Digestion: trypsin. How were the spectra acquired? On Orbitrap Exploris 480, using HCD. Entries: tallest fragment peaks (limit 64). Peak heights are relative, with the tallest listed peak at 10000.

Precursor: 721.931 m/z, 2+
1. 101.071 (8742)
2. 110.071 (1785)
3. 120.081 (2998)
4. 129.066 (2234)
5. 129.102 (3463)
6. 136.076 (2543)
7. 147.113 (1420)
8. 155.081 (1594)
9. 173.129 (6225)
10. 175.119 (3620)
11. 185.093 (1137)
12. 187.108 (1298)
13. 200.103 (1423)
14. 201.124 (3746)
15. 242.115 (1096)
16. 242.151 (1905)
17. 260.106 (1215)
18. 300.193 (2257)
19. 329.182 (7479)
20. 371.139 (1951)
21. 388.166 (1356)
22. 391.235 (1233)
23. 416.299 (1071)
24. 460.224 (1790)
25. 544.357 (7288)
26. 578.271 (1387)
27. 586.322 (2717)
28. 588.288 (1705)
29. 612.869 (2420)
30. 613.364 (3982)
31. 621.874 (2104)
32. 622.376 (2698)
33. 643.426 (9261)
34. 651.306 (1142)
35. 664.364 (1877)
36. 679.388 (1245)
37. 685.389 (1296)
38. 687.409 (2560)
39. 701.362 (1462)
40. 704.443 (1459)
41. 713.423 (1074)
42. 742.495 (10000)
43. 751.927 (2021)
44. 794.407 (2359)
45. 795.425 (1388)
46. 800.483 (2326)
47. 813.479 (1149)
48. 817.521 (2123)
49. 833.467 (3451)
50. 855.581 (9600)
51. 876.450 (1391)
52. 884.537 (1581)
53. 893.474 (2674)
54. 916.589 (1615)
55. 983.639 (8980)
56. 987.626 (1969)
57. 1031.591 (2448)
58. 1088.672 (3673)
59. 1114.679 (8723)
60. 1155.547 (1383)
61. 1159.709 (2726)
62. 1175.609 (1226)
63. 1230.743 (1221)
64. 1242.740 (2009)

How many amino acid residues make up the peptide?
The peptide has 13 residues.

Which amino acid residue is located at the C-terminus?
Arginine, written R.

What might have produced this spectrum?
SLQMQLVVGALKR
Match confidence: 99%

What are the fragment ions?
175.12: y1
416.30: y3
544.36: y5
643.43: y6
742.50: y7
855.58: y8
983.64: y9
1114.68: y10
1242.74: y11
621.87: y11 2+
201.12: b2
329.18: b3
460.22: b4
588.29: b5
701.36: b6
613.36: y11-NH3 2+
173.13: a2
713.42: parent-NH3 2+
242.15: int. LQ
260.11: int. QM
388.17: int. QMQ
101.07: Imm-Q
622.38: y11 2+ iso1
Apparently also in the isolation window: GAASTLYGTNAATAVINITTKK, charge 3, m/z 722.73; its peaks: b2 129.07, y1 147.11, b3 200.10, y7 817.52, y8 916.59, y9 987.63, y10 1088.67, y11 1159.71, y12 1230.74